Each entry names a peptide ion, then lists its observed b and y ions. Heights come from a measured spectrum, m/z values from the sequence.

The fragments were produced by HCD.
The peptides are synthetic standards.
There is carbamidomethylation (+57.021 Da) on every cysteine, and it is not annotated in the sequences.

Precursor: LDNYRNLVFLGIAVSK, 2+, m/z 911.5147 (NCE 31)
• (234.145, 1000) "y2"
• (1305.695, 910) "b11"
• (988.521, 640) "b8"
• (404.250, 580) "y4"
• (653.351, 570) "b11²⁺"
• (1135.589, 570) "b9"
• (797.459, 470) "y14²⁺"
• (333.213, 420) "y3"
• (1248.674, 400) "b10"
• (1489.816, 400) "b13"
• (1588.885, 370) "b14"
• (1418.779, 310) "b12"
• (568.298, 300) "b9²⁺"
• (147.113, 260) "y1"
• (574.356, 220) "y6"
• (834.508, 190) "y8"
• (889.453, 190) "b7"
• (745.412, 150) "b13²⁺"
• (624.840, 140) "b10²⁺"
• (687.440, 140) "y7"
• (709.893, 70) "b12²⁺"
• (662.326, 60) "b5"
• (494.764, 50) "b8²⁺"
• (776.369, 50) "b6"
• (854.973, 50) "y15²⁺"
• (1675.917, 50) "b15"

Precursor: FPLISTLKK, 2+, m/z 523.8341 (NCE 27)
• (450.300, 1000) "y8²⁺"
• (802.540, 340) "y7"
• (689.456, 230) "y6"
• (576.372, 190) "y5"
• (245.128, 180) "b2"
• (147.113, 120) "y1"
• (899.592, 110) "y8"
• (358.213, 90) "b3"
• (401.773, 60) "y7²⁺"
• (471.297, 50) "b4"
• (275.208, 30) "y2"
• (772.460, 30) "b7"
• (489.340, 20) "y4"
• (659.376, 10) "b6"

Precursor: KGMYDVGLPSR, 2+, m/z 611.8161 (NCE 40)
• (628.378, 1000) "y6"
• (529.309, 490) "y5"
• (1094.530, 460) "y10"
• (175.119, 420) "y1"
• (359.204, 390) "y3"
• (743.405, 380) "y7"
• (906.468, 300) "y8"
• (1037.508, 140) "y9"
• (186.124, 130) "b2"
• (317.164, 130) "b3"
• (472.288, 80) "y4"
• (595.254, 80) "b5"
• (480.228, 70) "b4"
• (262.151, 40) "y2"
• (751.344, 20) "b7"
• (864.428, 20) "b8"

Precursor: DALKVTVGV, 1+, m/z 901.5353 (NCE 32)
• (527.319, 1000) "b5"
• (628.366, 460) "b6"
• (300.155, 320) "b3"
• (727.435, 270) "b7"
• (428.250, 210) "b4"
• (187.071, 150) "b2"
• (602.387, 150) "y6"
• (784.456, 50) "b8"
• (715.471, 30) "y7"
• (274.176, 20) "y3"
• (474.292, 20) "y5"
• (786.508, 20) "y8"
• (175.108, 10) "y2"
• (375.224, 10) "y4"

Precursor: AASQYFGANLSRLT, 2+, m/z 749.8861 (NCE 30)
• (831.468, 1000) "y8"
• (978.537, 980) "y9"
• (1141.600, 530) "y10"
• (703.410, 260) "y6"
• (143.081, 210) "b2"
• (476.283, 210) "y4"
• (358.172, 180) "b4"
• (774.447, 180) "y7"
• (521.235, 130) "b5"
• (589.367, 110) "y5"
• (230.114, 90) "b3"
• (389.251, 80) "y3"
• (1269.659, 50) "y11"
• (1356.691, 50) "y12"
• (120.066, 40) "y1"
• (233.150, 30) "y2"
• (668.304, 30) "b6"
• (571.304, 20) "y10²⁺"
• (1266.623, 10) "b12"

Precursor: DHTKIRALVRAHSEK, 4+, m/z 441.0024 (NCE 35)
• (503.639, 1000) "y13³⁺"
• (253.093, 960) "b2"
• (147.113, 450) "y1"
• (538.966, 310) "b14³⁺"
• (469.956, 140) "y12³⁺"
• (495.951, 110) "b13³⁺"
• (631.378, 100) "b11²⁺"
• (363.187, 90) "y3"
• (466.941, 90) "b12³⁺"
• (354.141, 60) "b3"
• (421.254, 60) "b11³⁺"
• (427.258, 60) "y11³⁺"
• (640.383, 60) "y11²⁺"
• (276.155, 50) "y2"
• (505.791, 50) "y9²⁺"
• (549.325, 40) "y14³⁺"
• (376.214, 30) "b6²⁺"
• (286.145, 20) "y5²⁺"
• (389.563, 20) "y10³⁺"
• (468.275, 20) "b8²⁺"
• (571.283, 20) "y5"
• (704.431, 20) "y12²⁺"
• (397.575, 10) "b10³⁺"
• (413.730, 10) "y7²⁺"
• (754.955, 10) "y13²⁺"